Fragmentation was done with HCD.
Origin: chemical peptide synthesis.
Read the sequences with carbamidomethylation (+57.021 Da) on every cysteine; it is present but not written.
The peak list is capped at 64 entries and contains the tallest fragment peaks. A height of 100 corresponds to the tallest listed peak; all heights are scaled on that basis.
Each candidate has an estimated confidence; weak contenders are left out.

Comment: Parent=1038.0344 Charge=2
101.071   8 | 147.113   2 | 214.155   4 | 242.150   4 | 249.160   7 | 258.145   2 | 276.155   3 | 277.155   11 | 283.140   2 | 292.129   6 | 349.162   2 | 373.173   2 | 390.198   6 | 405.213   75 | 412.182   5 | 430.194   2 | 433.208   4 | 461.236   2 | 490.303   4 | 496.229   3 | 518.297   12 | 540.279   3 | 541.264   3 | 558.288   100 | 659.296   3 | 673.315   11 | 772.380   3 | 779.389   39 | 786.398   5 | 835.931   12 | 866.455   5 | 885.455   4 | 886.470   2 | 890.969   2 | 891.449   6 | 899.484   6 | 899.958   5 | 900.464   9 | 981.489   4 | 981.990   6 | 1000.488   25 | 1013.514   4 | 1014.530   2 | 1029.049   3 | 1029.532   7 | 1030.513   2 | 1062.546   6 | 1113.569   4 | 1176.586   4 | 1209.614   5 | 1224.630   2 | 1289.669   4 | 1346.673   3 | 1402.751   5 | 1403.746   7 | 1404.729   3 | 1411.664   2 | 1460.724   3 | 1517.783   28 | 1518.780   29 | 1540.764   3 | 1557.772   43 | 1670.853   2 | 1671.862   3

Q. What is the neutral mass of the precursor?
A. (m/z − 1.00728) × 2 = 2074.054 Da.

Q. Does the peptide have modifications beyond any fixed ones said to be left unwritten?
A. No, none to report.

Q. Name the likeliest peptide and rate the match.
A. IYQLPGGHFYLLDPANEK - very high, 99%

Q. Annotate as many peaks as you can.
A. y1 at 147.113 | y2 at 276.155 | y3 at 390.198 | y4 at 461.236 | y5 at 558.288 | y6 at 673.315 | y7 at 786.398 | y8 at 899.484 | y9 at 1062.546 | y10 at 1209.614 | y11 at 1346.673 | y13 at 1460.724 | y14 at 1557.772 | y14^2 at 779.389 | y15 at 1670.853 | y15^2 at 835.931 | y16^2 at 899.958 | y17^2 at 981.489 | b2 at 277.155 | b3 at 405.213 | b4 at 518.297 | b8 at 866.455 | b9 at 1013.514 | b10 at 1176.586 | b11 at 1289.669 | b12 at 1402.751 | b13 at 1517.783 | b16^2 at 900.464 | y2-H2O at 258.145 | y3-NH3 at 373.173 | y5-H2O at 540.279 | y5-NH3 at 541.264 | b16-H2O^2 at 891.449 | a2 at 249.160 | a4 at 490.303 | internal QL-CO at 214.155 | internal QL at 242.150 | internal PAN at 283.140 | internal YQ at 292.129 | internal PGGH at 349.162 | internal PANE at 412.182 | internal PGGHF at 496.229 | internal PGGHFY at 659.296 | immonium Q at 101.071 | y17^2 M+1 at 981.990 | b12 M+1 at 1403.746 | b13 M+1 at 1518.780 | y15 M+1 at 1671.862

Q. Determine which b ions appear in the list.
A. b2, b3, b4, b8, b9, b10, b11, b12, b13 and b16.

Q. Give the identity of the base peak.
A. The peak at m/z 558.288 is assigned to y5, which represents the last 5 residues (PANEK), charge 1+.

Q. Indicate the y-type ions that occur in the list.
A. y1, y2, y3, y4, y5, y6, y7, y8, y9, y10, y11, y13, y14, y15, y16 and y17.

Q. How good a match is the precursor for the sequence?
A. The calculated m/z equals 1038.0335; accordingly, the error equals +0.9 ppm.